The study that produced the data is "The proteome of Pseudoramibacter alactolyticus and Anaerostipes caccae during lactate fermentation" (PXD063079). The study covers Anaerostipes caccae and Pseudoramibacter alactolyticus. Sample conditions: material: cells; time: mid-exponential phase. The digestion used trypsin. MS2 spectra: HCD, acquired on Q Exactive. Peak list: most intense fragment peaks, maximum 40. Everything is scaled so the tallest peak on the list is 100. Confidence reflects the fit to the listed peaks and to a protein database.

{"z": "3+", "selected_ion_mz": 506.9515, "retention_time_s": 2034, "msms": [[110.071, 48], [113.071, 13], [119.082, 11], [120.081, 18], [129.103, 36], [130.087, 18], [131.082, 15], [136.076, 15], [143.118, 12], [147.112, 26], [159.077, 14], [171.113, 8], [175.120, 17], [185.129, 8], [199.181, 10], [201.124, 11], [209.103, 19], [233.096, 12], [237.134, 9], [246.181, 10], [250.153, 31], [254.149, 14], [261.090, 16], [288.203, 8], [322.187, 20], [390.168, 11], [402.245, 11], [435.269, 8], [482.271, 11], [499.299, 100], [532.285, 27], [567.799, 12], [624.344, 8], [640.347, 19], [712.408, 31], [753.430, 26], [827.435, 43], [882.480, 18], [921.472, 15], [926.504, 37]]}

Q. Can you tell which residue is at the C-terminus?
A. R, arginine.

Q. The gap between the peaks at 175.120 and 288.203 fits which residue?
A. Here the gap is 113.083, a match for leucine or isoleucine (L/I) with its residue mass of 113.084.

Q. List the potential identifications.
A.
1. GTILAHVDGGVPNLR | 0.99

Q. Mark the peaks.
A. 110.071 Imm-H, 131.082 a2, 159.077 b2, 175.120 y1, 185.129 internal LA, 209.103 internal AH, 237.134 internal HV, 250.153 y4²⁺, 254.149 b3-H2O, 288.203 y2, 322.187 internal LAH, 402.245 y3, 435.269 internal ILAH, 482.271 y4-NH3, 499.299 y4, 532.285 y10²⁺, 567.799 y11²⁺, 624.344 y12²⁺, 712.408 y7, 827.435 y8, 921.472 b10, 926.504 y9

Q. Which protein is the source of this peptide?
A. Glucose-6-phosphate isomerase (pgi, B0MH85, Anaerostipes caccae), residues 368 to 382.